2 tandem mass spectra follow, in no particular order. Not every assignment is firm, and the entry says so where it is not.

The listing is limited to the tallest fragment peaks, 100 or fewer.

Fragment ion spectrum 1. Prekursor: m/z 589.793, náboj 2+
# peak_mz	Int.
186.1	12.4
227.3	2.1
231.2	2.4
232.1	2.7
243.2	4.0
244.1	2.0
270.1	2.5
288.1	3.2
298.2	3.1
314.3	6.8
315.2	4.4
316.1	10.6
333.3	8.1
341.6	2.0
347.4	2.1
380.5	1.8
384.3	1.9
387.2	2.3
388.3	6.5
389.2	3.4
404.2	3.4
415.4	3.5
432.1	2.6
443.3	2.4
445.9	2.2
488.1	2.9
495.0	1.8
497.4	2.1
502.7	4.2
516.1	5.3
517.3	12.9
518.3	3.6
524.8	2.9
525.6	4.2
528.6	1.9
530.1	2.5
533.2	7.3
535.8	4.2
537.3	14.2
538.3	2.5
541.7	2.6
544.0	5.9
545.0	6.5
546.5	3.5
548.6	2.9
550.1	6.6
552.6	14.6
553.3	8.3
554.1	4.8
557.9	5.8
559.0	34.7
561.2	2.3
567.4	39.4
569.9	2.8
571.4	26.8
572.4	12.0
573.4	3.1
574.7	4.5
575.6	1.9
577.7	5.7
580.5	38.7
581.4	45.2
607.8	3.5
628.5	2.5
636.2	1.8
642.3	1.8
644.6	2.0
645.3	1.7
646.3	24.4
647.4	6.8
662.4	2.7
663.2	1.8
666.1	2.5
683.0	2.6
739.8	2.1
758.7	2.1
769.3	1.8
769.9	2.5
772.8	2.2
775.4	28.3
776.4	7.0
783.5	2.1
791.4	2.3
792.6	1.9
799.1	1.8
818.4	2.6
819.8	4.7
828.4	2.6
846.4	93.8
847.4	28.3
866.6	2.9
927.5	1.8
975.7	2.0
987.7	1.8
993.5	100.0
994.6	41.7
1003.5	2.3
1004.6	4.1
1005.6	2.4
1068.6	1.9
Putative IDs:
1. K(cam)FAEEENVR, 45%
2. (cam)-KFAEEENVR, 40%
These differ only in where the modification sits.
Peak identities (best match): 993.5 y(8), 846.4 y(7), 994.6 y(8) isotope, 580.5 prec-H2O²⁺, 775.4 y(6), 847.4 y(7) isotope, 646.3 y(5), 517.3 y(4), 316.1 b(2)-NH3, 333.3 b(2), 776.4 y(6) isotope, 647.4 y(5) isotope, 388.3 y(3), 1004.6 b(8), 518.3 y(4) isotope, 404.2 b(3), 662.4 b(5), 828.4 y(7)-H2O, 1005.6 b(8) isotope, 791.4 b(6)

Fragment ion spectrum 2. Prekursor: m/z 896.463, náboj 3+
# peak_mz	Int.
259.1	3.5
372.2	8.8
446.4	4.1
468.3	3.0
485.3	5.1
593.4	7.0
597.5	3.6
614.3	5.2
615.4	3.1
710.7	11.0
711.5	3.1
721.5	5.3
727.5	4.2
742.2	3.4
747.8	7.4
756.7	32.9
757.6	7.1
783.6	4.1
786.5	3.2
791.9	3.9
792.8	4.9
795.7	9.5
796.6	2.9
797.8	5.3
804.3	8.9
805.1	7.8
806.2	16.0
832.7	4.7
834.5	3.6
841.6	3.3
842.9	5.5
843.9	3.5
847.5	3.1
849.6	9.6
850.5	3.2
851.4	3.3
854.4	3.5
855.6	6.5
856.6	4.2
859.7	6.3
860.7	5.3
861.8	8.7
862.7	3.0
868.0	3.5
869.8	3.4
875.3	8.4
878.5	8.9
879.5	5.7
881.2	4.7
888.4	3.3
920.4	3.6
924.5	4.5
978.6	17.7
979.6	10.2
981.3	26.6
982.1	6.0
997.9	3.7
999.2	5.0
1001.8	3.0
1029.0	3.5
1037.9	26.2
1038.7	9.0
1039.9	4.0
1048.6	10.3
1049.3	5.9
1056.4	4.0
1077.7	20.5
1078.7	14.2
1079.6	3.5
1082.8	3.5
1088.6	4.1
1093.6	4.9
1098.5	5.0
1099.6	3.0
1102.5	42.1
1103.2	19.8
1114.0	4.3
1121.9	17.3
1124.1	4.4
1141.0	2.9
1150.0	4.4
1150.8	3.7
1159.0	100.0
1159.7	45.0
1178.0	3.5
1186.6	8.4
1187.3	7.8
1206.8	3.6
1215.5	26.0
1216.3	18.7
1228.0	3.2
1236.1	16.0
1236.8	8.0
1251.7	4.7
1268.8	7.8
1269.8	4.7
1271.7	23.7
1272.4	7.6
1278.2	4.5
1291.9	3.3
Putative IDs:
1. (cam)-SNILELNEQGIKDVVEQQFEVAK, 80%
Peak identities: 1159.0 y(20)²⁺, 1159.7 y(10)-NH3, 1102.5 y(19)²⁺, 756.7 b(13)²⁺, 981.3 y(17)²⁺, 1037.9 y(18)²⁺, 1215.5 y(21)²⁺, 1077.7 y(9), 978.6 y(8), 1121.9 b(19)²⁺, 806.2 b(14)²⁺, 1236.1 b(21)²⁺, 1078.7 y(9) isotope, 710.7 y(12)²⁺, 979.6 y(8) isotope, 849.6 y(7), 795.7 y(14)²⁺, 372.2 b(3), 1268.8 b(11), 1272.4 y(22)²⁺, 593.4 y(5), 859.7 y(15)²⁺, 721.5 y(6), 614.3 b(5), 485.3 b(4), 1098.5 b(9), 1269.8 b(11) isotope, 727.5 b(6), 446.4 y(4), 259.1 b(2), 841.6 b(7), 1291.9 y(11), 850.5 y(7) isotope, 1099.6 b(9) isotope

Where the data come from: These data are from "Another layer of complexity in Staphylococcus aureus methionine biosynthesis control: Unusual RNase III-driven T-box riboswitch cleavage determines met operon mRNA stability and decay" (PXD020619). The biological source of the sample is Staphylococcus aureus subsp. aureus str. Newman. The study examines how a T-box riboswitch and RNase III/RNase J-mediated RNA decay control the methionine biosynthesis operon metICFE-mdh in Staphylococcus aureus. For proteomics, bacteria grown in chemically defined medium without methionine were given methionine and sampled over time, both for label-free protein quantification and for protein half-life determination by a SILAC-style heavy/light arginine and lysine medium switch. Recorded for this sample: strain: Newman; material: cells; medium: chemically defined medium without methionine; treatment: methionine addition after methionine deprivation; dose: 10 mM methionine; time: 60 min after methionine addition; method: Orbitrap Elite, label-free. Proteolysis was carried out with trypsin. Fragmentation mode: CID. The fragment scans are low resolution (about ±0.5 m/z).